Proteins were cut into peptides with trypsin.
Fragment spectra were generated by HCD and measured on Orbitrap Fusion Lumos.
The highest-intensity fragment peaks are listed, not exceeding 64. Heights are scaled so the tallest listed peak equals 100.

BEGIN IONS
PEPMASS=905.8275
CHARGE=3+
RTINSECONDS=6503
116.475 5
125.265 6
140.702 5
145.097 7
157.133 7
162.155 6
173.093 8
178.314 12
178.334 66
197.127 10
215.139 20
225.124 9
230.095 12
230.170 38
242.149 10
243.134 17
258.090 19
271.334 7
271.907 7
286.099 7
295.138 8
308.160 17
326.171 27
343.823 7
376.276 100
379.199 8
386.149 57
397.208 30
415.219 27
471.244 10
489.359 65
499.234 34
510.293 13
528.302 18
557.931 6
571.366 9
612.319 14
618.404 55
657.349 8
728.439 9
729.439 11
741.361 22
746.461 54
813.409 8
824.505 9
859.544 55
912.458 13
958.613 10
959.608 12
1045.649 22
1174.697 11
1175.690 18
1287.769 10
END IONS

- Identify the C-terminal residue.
  Lysine (K)

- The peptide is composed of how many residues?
  Residue count: 22.

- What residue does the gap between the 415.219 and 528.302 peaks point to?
  It works out to 113.083, which fits leucine or isoleucine (L/I) (residue mass 113.084).

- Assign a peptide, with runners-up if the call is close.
  EITAIESSVPC(cam)QLLESVLQELK(tmt)
Probability: 99%
Runners-up: none found

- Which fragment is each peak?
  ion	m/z
y1	376.276
y2	489.359
y3	618.404
y4	746.461
y5	859.544
y6	958.613
y7	1045.649
y8	1174.697
y9	1287.769
b2	243.134
b4	415.219
b5	528.302
b6	657.349
y4-NH3	729.439
b2-H2O	225.124
b3-H2O	326.171
b4-H2O	397.208
b5-H2O	510.293
b8-H2O	813.409
b9-H2O	912.458
a2	215.139
TA-CO internal	145.097
TA internal	173.093
VP internal	197.127
PC(cam)-CO internal	230.095
QL internal	242.149
PC(cam) internal	258.090
PC(cam)Q internal	386.149
PC(cam)QL internal	499.234
PC(cam)QLL internal	612.319
PC(cam)QLLE internal	741.361
cleaved tag	230.170

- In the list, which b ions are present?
  b2, b4, b5 and b6.

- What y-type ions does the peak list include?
  y1, y2, y3, y4, y5, y6, y7, y8 and y9.

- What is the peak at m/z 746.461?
  The signal at m/z 746.461 corresponds to y4, namely the last 4 residues (QELK), charge 1+.

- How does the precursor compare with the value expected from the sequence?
  theoretical_mz=905.8278; error=-0.3 ppm.